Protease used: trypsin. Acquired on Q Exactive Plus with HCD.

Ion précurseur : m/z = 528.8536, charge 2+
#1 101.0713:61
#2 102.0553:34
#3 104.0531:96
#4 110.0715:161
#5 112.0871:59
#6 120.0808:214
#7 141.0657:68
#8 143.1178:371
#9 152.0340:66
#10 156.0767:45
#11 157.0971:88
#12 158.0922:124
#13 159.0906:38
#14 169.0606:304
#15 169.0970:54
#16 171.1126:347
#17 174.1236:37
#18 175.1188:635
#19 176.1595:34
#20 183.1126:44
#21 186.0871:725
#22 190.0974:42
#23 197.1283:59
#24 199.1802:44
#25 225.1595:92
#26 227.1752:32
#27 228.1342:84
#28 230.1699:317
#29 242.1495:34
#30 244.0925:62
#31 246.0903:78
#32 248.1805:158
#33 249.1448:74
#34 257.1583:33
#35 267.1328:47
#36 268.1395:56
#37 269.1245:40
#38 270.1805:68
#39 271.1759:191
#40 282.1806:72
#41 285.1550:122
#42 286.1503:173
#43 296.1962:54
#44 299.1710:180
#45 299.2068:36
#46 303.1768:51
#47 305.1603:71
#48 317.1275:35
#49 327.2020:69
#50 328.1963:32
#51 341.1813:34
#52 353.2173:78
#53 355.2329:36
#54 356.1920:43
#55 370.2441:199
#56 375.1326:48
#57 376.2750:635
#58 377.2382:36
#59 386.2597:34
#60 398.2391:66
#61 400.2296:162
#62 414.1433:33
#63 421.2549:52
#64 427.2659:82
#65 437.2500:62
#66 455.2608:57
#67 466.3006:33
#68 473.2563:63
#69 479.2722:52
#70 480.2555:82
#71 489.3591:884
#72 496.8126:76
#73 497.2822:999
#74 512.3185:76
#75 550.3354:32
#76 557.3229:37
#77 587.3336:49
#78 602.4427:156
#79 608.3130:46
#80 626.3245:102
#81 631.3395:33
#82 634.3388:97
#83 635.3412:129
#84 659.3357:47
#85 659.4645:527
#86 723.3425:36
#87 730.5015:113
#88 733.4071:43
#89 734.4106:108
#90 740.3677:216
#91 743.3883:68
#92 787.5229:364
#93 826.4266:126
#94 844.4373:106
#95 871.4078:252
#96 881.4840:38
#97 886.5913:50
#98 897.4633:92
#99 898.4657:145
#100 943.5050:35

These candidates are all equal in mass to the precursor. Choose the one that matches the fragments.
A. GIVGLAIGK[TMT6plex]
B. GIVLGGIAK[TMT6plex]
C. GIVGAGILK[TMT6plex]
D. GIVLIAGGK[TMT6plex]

Answer: C
How many b and y ions match? 7 for A, 5 for B, 12 for C and 5 for D.

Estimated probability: 99%
Peak assignments: 143.1178 [a2], 171.1126 [b2], 186.0871 [int GAG], 228.1342 [int VGA], 230.1699 [whole tag], 242.1495 [int AGI], 270.1805 [b3], 285.1550 [int VGAG], 299.1710 [int GAGI], 299.2068 [a4], 327.2020 [b4], 355.2329 [int AGIL], 370.2441 [a5], 376.2750 [y1], 398.2391 [b5], 427.2659 [a6], 437.2500 [b6-H2O], 455.2608 [b6], 489.3591 [y2], 550.3354 [b7-H2O], 602.4427 [y3], 659.4645 [y4], 730.5015 [y5], 787.5229 [y6], 886.5913 [y7]